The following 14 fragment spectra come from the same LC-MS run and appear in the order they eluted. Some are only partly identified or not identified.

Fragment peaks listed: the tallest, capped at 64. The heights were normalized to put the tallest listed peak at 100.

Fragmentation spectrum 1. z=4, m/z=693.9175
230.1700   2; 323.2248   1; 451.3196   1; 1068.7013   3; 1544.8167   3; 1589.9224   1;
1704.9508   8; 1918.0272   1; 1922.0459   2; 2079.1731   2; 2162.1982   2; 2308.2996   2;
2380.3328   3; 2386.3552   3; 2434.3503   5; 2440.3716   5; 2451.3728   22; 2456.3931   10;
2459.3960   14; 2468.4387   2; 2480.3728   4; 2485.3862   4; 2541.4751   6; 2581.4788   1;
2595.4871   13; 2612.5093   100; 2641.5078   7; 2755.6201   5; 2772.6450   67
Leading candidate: [+304.2071]-K[+304.2071]RPAENGVEDQGK[+304.2071]K[+304.2071]
Chance of being right: 60%
Other possibilities: anything else (40%)
Peak identities:
451.32 y1
1068.70 y4
1589.92 b9
1704.95 b10
2772.65 parent

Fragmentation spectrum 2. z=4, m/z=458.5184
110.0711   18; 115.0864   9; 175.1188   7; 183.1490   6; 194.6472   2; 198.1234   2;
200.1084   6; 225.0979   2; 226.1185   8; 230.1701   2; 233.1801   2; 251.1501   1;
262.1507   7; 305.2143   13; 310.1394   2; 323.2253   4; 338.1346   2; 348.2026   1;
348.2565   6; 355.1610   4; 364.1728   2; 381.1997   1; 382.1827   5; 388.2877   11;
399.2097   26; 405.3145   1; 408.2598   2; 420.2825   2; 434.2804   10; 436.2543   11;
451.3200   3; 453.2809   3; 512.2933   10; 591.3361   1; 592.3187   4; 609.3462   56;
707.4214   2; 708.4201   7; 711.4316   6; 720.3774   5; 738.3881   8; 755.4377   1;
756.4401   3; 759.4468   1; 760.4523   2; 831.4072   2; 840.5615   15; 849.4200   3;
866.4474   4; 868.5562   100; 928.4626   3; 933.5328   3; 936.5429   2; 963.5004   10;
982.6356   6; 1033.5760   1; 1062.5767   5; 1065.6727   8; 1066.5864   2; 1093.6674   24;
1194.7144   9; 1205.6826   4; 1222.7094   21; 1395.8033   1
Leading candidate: [+304.2071]-MK[+304.2071]PQEPIHSR
Chance of being right: 99%
PTMs: a TMTpro tag on the N-terminus and a TMTpro tag on K2 | Explained intensity: 79% | From protein: Phosphatidylinositol-3,5-bisphosphate 3-phosphatase MTMR2 (Mtmr2, A6JN73) | Protein positions: 587-596 | Protein's organism: Rattus norvegicus | Stretches of unproven order: none
Peak identities:
175.12 y1
262.15 y2
399.21 y3
200.11 y3++
512.29 y4
609.35 y5
738.39 y6
866.45 y7
963.50 y8
1395.80 y9
436.25 b1
868.56 b2
1093.67 b4
1222.71 b5
381.20 y3-H2O
382.18 y3-NH3
591.34 y5-H2O
592.32 y5-NH3
720.38 y6-H2O
849.42 y7-NH3
1205.68 b5-NH3
708.42 b7-NH3++
408.26 a1
840.56 a2
1065.67 a4
1194.71 a5
198.12 internal PQ-CO
225.10 internal HS
226.12 internal PQ
251.15 internal IH
348.20 internal PIH
355.16 internal PQE
110.07 Imm-H
305.21 cleaved tag

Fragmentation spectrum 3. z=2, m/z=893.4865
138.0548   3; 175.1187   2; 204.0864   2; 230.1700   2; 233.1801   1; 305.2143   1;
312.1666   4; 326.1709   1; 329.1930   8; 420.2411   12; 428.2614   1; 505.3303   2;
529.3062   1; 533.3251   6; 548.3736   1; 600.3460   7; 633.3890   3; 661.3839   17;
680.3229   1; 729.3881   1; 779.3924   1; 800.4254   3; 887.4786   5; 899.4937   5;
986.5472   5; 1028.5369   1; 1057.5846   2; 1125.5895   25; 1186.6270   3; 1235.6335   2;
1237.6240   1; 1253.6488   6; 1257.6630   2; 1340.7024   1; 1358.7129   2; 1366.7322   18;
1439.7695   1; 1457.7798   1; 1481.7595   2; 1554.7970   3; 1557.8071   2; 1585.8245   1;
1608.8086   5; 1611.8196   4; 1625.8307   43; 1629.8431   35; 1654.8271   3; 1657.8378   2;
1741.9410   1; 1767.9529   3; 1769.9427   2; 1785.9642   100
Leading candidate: [+304.2071]-DIQPEVAEATVPGR
Chance of being right: 90%
PTMs: a TMTpro tag on the N-terminus | Explained intensity: 68% | Stretches of unproven order: P12-G13
Peak identities:
175.12 y1
329.19 y3
428.26 y4
529.31 y5
600.35 y6
729.39 y7
800.43 y8
899.49 y9
1028.54 y10
1125.59 y11
1253.65 y12
1366.73 y13
420.24 b1
533.33 b2
661.38 b3
887.48 b5
986.55 b6
1057.58 b7
1186.63 b8
1257.66 b9
1358.71 b10
1457.78 b11
312.17 y3-NH3
1235.63 y12-H2O
1340.70 b10-H2O
1439.77 b11-H2O
505.33 a2
633.39 a3
1785.96 parent
326.17 internal PEV
305.21 cleaved tag

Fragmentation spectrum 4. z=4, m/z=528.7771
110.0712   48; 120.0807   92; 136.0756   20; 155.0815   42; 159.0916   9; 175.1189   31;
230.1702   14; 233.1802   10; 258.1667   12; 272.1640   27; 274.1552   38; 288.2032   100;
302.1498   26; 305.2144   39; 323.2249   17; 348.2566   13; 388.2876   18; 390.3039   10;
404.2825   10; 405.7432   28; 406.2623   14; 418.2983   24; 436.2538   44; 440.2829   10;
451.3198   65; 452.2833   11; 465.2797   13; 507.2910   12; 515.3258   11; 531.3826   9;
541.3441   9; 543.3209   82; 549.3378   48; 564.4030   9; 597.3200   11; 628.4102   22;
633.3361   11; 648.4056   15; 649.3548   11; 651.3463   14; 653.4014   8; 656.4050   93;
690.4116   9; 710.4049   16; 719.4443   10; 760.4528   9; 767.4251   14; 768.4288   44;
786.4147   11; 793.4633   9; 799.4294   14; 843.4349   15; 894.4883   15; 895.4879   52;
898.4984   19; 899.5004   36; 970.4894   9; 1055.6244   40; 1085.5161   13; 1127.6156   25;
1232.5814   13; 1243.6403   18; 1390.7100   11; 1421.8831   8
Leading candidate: [+304.2071]-MAGSAFDFENMK[+304.2071]R
Chance of being right: 99%
PTMs: a TMTpro tag on the N-terminus and a TMTpro tag on K12 | Explained intensity: 18% | From protein: Rab GDP dissociation inhibitor alpha (Gdi1, P50398) | Protein positions: 424-436 | Protein's organism: Rattus norvegicus | Stretches of unproven order: G3-S4, D7-K12
Peak identities:
175.12 y1
1243.64 y7
1390.71 y8
436.25 b1
507.29 b2
651.35 b4
633.34 b4-H2O
120.08 Imm-F
305.21 cleaved tag

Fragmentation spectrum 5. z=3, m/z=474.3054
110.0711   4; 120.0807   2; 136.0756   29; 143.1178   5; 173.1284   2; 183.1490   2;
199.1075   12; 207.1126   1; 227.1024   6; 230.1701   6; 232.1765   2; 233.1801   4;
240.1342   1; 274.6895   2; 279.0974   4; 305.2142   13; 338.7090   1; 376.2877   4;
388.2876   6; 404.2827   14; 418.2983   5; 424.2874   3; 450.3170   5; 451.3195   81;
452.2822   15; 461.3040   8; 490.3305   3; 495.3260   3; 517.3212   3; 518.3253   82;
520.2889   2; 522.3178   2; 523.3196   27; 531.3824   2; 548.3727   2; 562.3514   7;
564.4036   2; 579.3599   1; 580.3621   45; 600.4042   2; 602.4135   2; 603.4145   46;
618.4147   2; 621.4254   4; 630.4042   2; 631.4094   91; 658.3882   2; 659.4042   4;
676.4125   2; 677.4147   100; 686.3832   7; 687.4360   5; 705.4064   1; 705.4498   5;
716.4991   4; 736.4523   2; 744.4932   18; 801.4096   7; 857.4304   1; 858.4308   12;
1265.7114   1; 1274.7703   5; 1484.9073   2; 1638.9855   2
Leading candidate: [+304.2071]-VGGILPEK[+304.2071]
Chance of being right: 99%
PTMs: a TMTpro tag on the N-terminus and a TMTpro tag on K8 | Explained intensity: 72% | Stretches of unproven order: none
Peak identities:
451.32 y1
580.36 y2
677.41 y3
404.28 b1
461.30 b2
518.33 b3
631.41 b4
744.49 b5
562.35 y2-H2O
659.40 y3-H2O
376.29 a1
490.33 a3
603.41 a4
716.50 a5
199.11 internal PE-CO
227.10 internal PE
305.21 cleaved tag

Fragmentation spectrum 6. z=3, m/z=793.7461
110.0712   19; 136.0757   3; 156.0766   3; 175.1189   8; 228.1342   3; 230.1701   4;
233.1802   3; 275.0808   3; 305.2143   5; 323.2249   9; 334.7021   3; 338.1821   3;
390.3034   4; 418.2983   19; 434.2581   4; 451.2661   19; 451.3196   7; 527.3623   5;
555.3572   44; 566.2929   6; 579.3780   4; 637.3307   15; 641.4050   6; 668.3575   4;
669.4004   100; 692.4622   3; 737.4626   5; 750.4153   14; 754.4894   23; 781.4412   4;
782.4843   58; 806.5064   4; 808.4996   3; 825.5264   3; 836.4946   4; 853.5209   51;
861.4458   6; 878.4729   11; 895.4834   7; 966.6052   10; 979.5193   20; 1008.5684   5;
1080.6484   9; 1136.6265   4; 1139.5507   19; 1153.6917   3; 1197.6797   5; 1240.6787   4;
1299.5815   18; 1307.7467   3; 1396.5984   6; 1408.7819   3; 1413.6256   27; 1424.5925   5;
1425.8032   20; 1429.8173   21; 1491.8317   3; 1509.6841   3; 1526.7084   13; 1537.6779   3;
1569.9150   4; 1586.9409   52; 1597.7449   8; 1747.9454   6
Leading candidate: [+304.2071]-IHNLALNC[+57.0215]C[+57.0215]TQLADLYR
Chance of being right: 99%
PTMs: a TMTpro tag on the N-terminus, carbamidomethylation on C8 and carbamidomethylation on C9 | Explained intensity: 74% | From protein: SEC24 homolog C, COPII coat complex component (Sec24c, A0A0G2K626) | Protein positions: 848-864 | Protein's organism: Rattus norvegicus | Stretches of unproven order: none
Peak identities:
175.12 y1
338.18 y2
451.27 y3
566.29 y4
637.33 y5
750.42 y6
878.47 y7
979.52 y8
1139.55 y9
1299.58 y10
1413.63 y11
1526.71 y12
1597.74 y13
418.30 b1
555.36 b2
669.40 b3
782.48 b4
853.52 b5
966.61 b6
1080.65 b7
1240.68 b8
861.45 y7-NH3
1396.60 y11-NH3
1509.68 y12-NH3
836.49 b5-NH3
390.30 a1
527.36 a2
641.41 a3
754.49 a4
825.53 a5
228.13 internal NL
275.08 internal NC[+57.0215]
110.07 Imm-H
136.08 Imm-Y
305.21 cleaved tag

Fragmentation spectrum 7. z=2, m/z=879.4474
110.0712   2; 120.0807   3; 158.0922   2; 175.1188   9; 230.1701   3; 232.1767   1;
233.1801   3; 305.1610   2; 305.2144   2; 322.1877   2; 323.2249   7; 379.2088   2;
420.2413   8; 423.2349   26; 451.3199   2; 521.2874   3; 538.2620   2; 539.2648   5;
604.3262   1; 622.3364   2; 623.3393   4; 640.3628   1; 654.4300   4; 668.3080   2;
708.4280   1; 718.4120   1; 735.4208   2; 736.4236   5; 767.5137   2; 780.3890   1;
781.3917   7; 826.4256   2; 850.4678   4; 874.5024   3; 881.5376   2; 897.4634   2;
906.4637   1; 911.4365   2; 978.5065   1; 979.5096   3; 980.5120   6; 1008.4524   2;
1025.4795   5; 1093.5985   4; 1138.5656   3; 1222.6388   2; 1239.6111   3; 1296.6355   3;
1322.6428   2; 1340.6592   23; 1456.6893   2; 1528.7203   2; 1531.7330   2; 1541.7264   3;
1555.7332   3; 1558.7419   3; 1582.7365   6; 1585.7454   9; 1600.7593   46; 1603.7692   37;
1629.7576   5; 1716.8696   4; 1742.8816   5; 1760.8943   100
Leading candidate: [+304.2071]-DTTINEIEDTFR
Chance of being right: 99%
PTMs: a TMTpro tag on the N-terminus | Explained intensity: 16% | Stretches of unproven order: N5-E6, I7-E8
Peak identities:
175.12 y1
322.19 y2
423.23 y3
538.26 y4
780.39 y6
420.24 b1
521.29 b2
622.34 b3
735.42 b4
978.51 b6
158.09 y1-NH3
305.16 y2-NH3
604.33 b3-H2O
120.08 Imm-F
305.21 cleaved tag

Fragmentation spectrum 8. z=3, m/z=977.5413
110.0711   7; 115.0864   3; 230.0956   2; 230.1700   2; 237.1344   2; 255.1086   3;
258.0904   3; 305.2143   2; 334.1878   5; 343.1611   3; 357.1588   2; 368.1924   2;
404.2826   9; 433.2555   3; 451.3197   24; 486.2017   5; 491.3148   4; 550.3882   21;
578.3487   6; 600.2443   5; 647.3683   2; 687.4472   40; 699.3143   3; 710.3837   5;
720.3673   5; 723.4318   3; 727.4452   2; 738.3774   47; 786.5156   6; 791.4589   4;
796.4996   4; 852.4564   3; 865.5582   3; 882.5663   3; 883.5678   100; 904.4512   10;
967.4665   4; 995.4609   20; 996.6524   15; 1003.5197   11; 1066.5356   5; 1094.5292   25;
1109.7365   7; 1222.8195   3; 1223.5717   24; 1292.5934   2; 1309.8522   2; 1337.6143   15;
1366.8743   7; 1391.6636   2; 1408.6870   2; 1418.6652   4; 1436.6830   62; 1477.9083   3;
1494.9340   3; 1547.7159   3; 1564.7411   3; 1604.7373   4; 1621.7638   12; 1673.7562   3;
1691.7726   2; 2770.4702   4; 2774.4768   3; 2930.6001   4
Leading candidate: [+304.2071]-VSSC[+57.0215]PC[+57.0215]VENVQGSLLIPVHVK[+304.2071]
Chance of being right: 99%
PTMs: a TMTpro tag on the N-terminus, carbamidomethylation on C4, carbamidomethylation on C6 and a TMTpro tag on K21 | Explained intensity: 89% | Stretches of unproven order: P5-C6
Peak identities:
451.32 y1
550.39 y2
687.45 y3
786.52 y4
883.57 y5
996.65 y6
1109.74 y7
1222.82 y8
1309.85 y9
1366.87 y10
1494.93 y11
404.28 b1
491.31 b2
578.35 b3
738.38 b4
995.46 b6
1094.53 b7
1223.57 b8
1337.61 b9
1436.68 b10
1564.74 b11
1621.76 b12
1477.91 y11-NH3
720.37 b4-H2O
1418.67 b10-H2O
1547.72 b11-NH3
1604.74 b12-NH3
1691.77 b13-NH3
710.38 a4
967.47 a6
1066.54 a7
1408.69 a10
2930.60 parent
230.10 internal C[+57.0215]P-CO
237.13 internal VH
258.09 internal C[+57.0215]P
334.19 internal PVH
343.16 internal VEN
357.16 internal PC[+57.0215]V
433.26 internal PVHV
486.20 internal PC[+57.0215]VE
600.24 internal PC[+57.0215]VEN
699.31 internal PC[+57.0215]VENV
110.07 Imm-H
305.21 cleaved tag

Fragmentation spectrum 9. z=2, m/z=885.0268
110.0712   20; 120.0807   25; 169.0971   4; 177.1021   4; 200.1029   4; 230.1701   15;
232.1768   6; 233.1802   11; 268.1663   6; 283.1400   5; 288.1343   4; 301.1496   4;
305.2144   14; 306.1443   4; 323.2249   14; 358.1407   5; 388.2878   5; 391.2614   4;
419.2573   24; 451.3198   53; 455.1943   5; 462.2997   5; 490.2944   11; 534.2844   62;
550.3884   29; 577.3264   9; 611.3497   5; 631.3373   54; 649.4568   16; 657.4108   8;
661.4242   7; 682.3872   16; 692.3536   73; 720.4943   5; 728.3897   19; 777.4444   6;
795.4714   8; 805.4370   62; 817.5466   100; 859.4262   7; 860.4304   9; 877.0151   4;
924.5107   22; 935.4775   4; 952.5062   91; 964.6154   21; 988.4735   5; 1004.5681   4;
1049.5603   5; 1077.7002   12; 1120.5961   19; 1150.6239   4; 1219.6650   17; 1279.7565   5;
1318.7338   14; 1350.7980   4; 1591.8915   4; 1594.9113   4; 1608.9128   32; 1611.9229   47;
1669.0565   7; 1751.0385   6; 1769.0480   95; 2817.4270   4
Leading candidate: [+304.2071]-NASDLFPAVVK[+304.2071]
Chance of being right: 99%
PTMs: a TMTpro tag on the N-terminus and a TMTpro tag on K11 | Explained intensity: 64% | Stretches of unproven order: none
Peak identities:
451.32 y1
550.39 y2
649.46 y3
720.49 y4
817.55 y5
964.62 y6
1077.70 y7
1279.76 y9
1350.80 y10
419.26 b1
490.29 b2
577.33 b3
692.35 b4
805.44 b5
952.51 b6
1049.56 b7
1120.60 b8
1219.67 b9
1318.73 b10
935.48 b6-NH3
391.26 a1
462.30 a2
777.44 a5
924.51 a6
1769.05 parent
169.10 internal PA
268.17 internal PAV
120.08 Imm-F
305.21 cleaved tag

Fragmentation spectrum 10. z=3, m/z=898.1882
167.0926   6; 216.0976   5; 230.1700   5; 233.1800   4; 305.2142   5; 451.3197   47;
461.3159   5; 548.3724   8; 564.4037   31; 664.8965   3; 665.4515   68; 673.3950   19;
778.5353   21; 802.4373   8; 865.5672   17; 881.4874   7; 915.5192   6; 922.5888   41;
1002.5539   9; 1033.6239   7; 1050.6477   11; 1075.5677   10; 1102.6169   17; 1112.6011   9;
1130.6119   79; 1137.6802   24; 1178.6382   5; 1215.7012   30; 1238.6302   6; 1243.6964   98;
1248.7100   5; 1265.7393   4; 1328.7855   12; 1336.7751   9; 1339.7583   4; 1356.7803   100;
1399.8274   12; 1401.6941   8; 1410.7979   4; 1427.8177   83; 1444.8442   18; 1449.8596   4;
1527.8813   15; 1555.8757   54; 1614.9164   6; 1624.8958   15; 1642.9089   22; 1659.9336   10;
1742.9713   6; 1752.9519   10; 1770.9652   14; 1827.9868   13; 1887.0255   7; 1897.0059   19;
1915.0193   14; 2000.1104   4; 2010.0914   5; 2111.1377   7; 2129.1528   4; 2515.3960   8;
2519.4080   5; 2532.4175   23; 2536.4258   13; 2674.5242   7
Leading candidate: [+304.2071]-RPDEISQILAQSQGSITLK[+304.2071]
Chance of being right: 99%
PTMs: a TMTpro tag on the N-terminus and a TMTpro tag on K19 | Explained intensity: 87% | From protein: MAGUK p55 subfamily member 3 (Mpp3, O88954) | Protein positions: 195-213 | Protein's organism: Rattus norvegicus | Stretches of unproven order: P2-D3
Peak identities:
451.32 y1
564.40 y2
665.45 y3
778.54 y4
865.57 y5
922.59 y6
1050.65 y7
1137.68 y8
1265.74 y9
1336.78 y10
1449.86 y11
461.32 b1
673.40 b3
802.44 b4
915.52 b5
1002.55 b6
1130.61 b7
1243.70 b8
1356.78 b9
1427.82 b10
1555.88 b11
1642.91 b12
1770.97 b13
1827.99 b14
1915.02 b15
2129.15 b17
1033.62 y7-NH3
1248.71 y9-NH3
1112.60 b7-H2O
1339.76 b9-NH3
1410.80 b10-NH3
1624.90 b12-H2O
1752.95 b13-H2O
1897.01 b15-H2O
2010.09 b16-H2O
2111.14 b17-H2O
1102.62 a7
1215.70 a8
1328.79 a9
1399.83 a10
1527.88 a11
1614.92 a12
1742.97 a13
1887.03 a15
216.10 internal SQ
305.21 cleaved tag

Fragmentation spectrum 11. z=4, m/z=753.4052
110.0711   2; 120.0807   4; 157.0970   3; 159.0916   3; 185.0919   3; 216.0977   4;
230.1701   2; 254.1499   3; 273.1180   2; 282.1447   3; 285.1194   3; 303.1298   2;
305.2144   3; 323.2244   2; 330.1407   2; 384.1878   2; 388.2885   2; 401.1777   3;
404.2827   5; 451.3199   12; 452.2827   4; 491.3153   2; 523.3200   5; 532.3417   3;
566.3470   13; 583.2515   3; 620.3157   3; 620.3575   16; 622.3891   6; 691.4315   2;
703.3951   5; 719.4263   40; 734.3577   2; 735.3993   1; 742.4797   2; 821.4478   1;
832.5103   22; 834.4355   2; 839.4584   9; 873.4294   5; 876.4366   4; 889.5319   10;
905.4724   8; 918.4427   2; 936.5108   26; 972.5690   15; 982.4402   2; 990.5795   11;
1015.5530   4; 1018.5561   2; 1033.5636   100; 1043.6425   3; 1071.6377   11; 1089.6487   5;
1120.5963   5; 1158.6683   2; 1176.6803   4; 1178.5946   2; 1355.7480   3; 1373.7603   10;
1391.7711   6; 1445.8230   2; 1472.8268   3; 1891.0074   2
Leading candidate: [+304.2071]-VSEVIGTVSNTVSQNASPPSWDK[+304.2071]
Chance of being right: 99%
PTMs: a TMTpro tag on the N-terminus and a TMTpro tag on K23 | Explained intensity: 82% | From protein: Rho GTPase activating protein 32 (Arhgap32, A0ABK0LN08) | Protein positions: 944-966 | Protein's organism: Rattus norvegicus | Stretches of unproven order: N10-T11, V12-A16, S20-W21
Peak identities:
451.32 y1
566.35 y2
839.46 y4
936.51 y5
1033.56 y6
1120.60 y7
404.28 b1
491.32 b2
620.36 b3
719.43 b4
832.51 b5
889.53 b6
990.58 b7
1089.65 b8
1176.68 b9
1391.77 b11
1891.01 b16
735.40 y3-NH3
821.45 y4-H2O
1015.55 y6-H2O
972.57 b7-H2O
1071.64 b8-H2O
1158.67 b9-H2O
1373.76 b11-H2O
1472.83 b12-H2O
691.43 a4
157.10 internal SP-CO
185.09 internal SP
216.10 internal NT
273.12 internal NAS
282.14 internal SPP
285.12 internal SNT-H2O
303.13 internal SNT
330.14 internal SQN
401.18 internal SQNA
583.25 internal PPSWD
159.09 Imm-W
305.21 cleaved tag

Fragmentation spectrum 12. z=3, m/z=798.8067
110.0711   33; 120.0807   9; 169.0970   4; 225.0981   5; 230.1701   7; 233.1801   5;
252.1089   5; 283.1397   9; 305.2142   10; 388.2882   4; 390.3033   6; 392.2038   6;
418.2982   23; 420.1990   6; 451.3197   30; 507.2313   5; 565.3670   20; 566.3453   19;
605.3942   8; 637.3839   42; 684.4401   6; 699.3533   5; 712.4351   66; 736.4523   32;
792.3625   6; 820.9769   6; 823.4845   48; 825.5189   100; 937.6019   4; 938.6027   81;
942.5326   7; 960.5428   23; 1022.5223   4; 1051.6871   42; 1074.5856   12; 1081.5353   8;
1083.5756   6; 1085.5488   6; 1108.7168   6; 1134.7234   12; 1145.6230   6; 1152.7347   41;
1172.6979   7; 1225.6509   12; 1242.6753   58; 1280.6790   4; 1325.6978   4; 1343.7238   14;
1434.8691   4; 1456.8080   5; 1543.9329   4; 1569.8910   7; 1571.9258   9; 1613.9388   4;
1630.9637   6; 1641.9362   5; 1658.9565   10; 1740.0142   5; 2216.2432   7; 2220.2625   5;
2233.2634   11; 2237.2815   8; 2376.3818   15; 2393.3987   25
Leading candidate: [+304.2071]-LFFILLTPANHSVADK[+304.2071]
Chance of being right: 99%
PTMs: a TMTpro tag on the N-terminus and a TMTpro tag on K16 | Explained intensity: 84% | Stretches of unproven order: none
Peak identities:
451.32 y1
566.35 y2
637.38 y3
736.45 y4
823.48 y5
960.54 y6
1074.59 y7
1145.62 y8
1242.68 y9
1343.72 y10
1456.81 y11
1569.89 y12
418.30 b1
565.37 b2
712.44 b3
825.52 b4
938.60 b5
1051.69 b6
1152.73 b7
1434.87 b10
1571.93 b11
1658.96 b12
942.53 y6-H2O
1225.65 y9-NH3
1134.72 b7-H2O
1641.94 b12-NH3
820.98 b12-H2O++
1740.01 b13-H2O
390.30 a1
684.44 a3
1543.93 a11
1630.96 a12
169.10 internal PA
225.10 internal HS
252.11 internal NH
283.14 internal PAN
420.20 internal PANH
507.23 internal PANHS
110.07 Imm-H
120.08 Imm-F
305.21 cleaved tag

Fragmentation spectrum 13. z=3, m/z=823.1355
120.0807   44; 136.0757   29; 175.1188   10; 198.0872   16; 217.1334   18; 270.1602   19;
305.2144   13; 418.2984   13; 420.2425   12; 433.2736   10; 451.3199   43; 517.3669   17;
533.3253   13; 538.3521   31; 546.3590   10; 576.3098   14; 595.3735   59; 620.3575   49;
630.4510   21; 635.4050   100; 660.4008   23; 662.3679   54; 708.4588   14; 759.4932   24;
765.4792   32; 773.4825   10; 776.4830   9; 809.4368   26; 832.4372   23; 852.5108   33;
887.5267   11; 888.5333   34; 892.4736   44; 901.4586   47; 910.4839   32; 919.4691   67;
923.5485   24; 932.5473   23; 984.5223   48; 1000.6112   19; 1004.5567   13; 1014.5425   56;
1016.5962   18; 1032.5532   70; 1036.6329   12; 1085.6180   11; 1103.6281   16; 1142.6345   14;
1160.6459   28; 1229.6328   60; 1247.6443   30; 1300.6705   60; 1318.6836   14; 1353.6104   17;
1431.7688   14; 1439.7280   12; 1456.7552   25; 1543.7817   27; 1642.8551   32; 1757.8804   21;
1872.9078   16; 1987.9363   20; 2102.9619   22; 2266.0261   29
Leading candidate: [+304.2071]-SIDPDSIQSALLASGLGSK[+304.2071]
Chance of being right: 99%
PTMs: a TMTpro tag on the N-terminus and a TMTpro tag on K19 | Explained intensity: 43% | From protein: Protein strawberry notch homolog 1 (Sbno1, F1LS26) | Protein positions: 793-811 | Protein's organism: Rattus norvegicus | Stretches of unproven order: S1-D3, P4-D5, Q8-S9
Peak identities:
451.32 y1
538.35 y2
595.37 y3
708.46 y4
765.48 y5
852.51 y6
923.55 y7
1036.63 y8
620.36 b3
832.44 b5
919.47 b6
1032.55 b7
1247.64 b9
1318.68 b10
1431.77 b11
901.46 b6-H2O
1014.54 b7-H2O
1229.63 b9-H2O
1300.67 b10-H2O
1004.56 a7
305.21 cleaved tag
Likely also present: [+304.2071]-DLEFTIYDDDDVSPFLDGLEERPQR (4+), giving y1 175.12, b2 533.33, b3 662.37, b4 809.44, b5 910.48, y8 984.52, y12 1456.76, y13 1543.78, y14 1642.86, y15 1757.88, y16 1872.91, y17 1987.94, y18 2102.96, y19 2266.03

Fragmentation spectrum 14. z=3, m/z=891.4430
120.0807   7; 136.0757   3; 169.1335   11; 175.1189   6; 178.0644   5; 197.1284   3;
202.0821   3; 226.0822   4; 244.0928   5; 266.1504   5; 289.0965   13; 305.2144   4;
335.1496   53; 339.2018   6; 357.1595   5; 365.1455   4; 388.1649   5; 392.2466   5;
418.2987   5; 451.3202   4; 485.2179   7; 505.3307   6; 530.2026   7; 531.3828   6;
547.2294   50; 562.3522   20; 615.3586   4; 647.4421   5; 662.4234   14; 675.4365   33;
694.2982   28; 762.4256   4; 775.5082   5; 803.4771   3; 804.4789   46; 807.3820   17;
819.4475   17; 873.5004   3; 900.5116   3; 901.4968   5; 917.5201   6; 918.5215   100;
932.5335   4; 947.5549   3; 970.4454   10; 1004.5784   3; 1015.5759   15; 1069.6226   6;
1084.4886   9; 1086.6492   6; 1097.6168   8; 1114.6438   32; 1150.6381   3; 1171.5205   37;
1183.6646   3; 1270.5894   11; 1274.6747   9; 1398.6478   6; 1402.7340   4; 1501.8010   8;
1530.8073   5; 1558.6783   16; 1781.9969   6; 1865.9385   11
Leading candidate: [+304.2071]-SLGIENPVC[+57.0215]QVSNYLFPDC[+57.0215]R
Chance of being right: 99%
PTMs: a TMTpro tag on the N-terminus, carbamidomethylation on C9 and carbamidomethylation on C19 | Explained intensity: 84% | From protein: Malonyl-CoA-acyl carrier protein transacylase (Mcat, D3ZPF2) | Protein positions: 214-233 | Protein's organism: Rattus norvegicus | Stretches of unproven order: P17-D18
Peak identities:
175.12 y1
335.15 y2
547.23 y4
694.30 y5
807.38 y6
970.45 y7
1084.49 y8
1171.52 y9
1270.59 y10
1398.65 y11
1558.68 y12
392.25 b1
505.33 b2
562.35 b3
675.44 b4
804.48 b5
918.52 b6
1015.58 b7
1114.64 b8
1274.67 b9
1402.73 b10
1501.80 b11
1865.94 b14
530.20 y4-NH3
900.51 b6-H2O
901.50 b6-NH3
1097.62 b8-NH3
647.44 a4
1086.65 a8
169.13 internal PV-CO
197.13 internal PV
202.08 internal SN
226.08 internal EN-H2O
244.09 internal EN
289.10 internal C[+57.0215]Q
357.16 internal PVC[+57.0215]
365.15 internal SNY
388.16 internal VC[+57.0215]Q
485.22 internal PVC[+57.0215]Q
120.08 Imm-F
136.08 Imm-Y
305.21 cleaved tag

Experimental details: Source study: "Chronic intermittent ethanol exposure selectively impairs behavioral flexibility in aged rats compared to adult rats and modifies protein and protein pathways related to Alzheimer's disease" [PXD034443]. The sample originates from Rattus norvegicus. Digestion of the proteins employed trypsin. Instrument: Q Exactive HF.